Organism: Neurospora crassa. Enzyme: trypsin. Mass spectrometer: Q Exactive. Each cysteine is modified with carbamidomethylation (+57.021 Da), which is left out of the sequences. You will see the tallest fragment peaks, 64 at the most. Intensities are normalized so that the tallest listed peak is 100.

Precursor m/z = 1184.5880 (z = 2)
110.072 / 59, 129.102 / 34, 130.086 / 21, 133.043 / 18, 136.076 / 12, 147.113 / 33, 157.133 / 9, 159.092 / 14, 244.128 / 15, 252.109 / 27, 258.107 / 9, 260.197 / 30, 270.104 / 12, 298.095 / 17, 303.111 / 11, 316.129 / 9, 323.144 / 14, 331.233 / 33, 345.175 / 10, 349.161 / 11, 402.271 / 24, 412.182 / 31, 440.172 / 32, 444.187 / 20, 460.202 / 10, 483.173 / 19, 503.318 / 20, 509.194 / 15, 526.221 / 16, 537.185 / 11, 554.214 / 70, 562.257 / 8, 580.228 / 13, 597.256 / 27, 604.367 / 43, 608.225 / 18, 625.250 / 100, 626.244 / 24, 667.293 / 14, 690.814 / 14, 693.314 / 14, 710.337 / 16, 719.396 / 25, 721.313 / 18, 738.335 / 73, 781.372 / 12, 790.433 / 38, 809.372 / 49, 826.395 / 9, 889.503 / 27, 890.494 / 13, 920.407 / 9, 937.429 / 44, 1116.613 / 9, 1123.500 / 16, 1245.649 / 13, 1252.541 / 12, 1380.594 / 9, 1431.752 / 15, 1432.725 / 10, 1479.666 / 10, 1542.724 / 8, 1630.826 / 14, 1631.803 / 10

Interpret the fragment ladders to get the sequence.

A precursor at m/z 1184.5880 with charge 2+ means a neutral mass of 2367.161 Da.

y ions read from the C-terminal end; the starting point is water plus a proton (19.018):
y1 147.113: +128.095 = K
y2 260.197: +113.084 = L/I
y3 331.233: +71.036 = A
y4 402.271: +71.038 = A
y5 503.318: +101.047 = T
y6 604.367: +101.049 = T
y7 719.396: +115.029 = D
y8 790.433: +71.037 = A
y9 889.503: +99.070 = V
y11 1116.613: +227.110 = possibly L/I + N, or Q + V
y12 1245.649: +129.036 = E
y 1630.826: +385.177 = an unresolved gap
Last y ion to whole peptide (MH+): 737.34 = an unresolved gap

In the b series, reading runs from the N-terminus and begins at a proton (1.007):
b 303.111: +302.104 = an unresolved gap
b 440.172: +137.061 = H
b 554.214: +114.042 = N
b 625.250: +71.036 = A
b 738.335: +113.085 = L/I
b 809.372: +71.037 = A
b 937.429: +128.057 = Q
b 1123.500: +186.071 = W
b 1252.541: +129.041 = E
b 1380.594: +128.053 = Q
b 1479.666: +99.072 = V

Combined: (302.104 Da)HNALAQWEQVVADTTAALK. These steps give only the mass of each gap. Any L could be I.

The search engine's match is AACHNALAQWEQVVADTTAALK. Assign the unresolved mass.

AAC(cam) weighs 302.105, for the gap of 302.104.
The peptide's calculated mass is 2367.164 Da.

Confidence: 99%
Identified fragments:
147.11  y1
260.20  y2
331.23  y3
402.27  y4
503.32  y5
604.37  y6
719.40  y7
790.43  y8
889.50  y9
1116.61  y11
1245.65  y12
1431.75  y13
1630.83  y15
303.11  b3
440.17  b4
554.21  b5
625.25  b6
738.34  b7
809.37  b8
937.43  b9
1123.50  b10
1252.54  b11
1380.59  b12
690.81  b12²⁺
1479.67  b13
129.10  y1-H2O
130.09  y1-NH3
537.19  b5-NH3
608.23  b6-NH3
721.31  b7-NH3
920.41  b9-NH3
781.37  b14-NH3²⁺
1631.80  b15-H2O
526.22  a5
597.26  a6
710.34  a7
244.13  int(TAA)
252.11  int(HN)
258.11  int(EQ)
270.10  int(CH-CO)
298.10  int(CH)
316.13  int(WE)
323.14  int(HNA)
345.18  int(TTAA)
444.19  int(QWE)
483.17  int(ACHN)
110.07  imm(H)
133.04  imm(C(cam))
159.09  imm(W)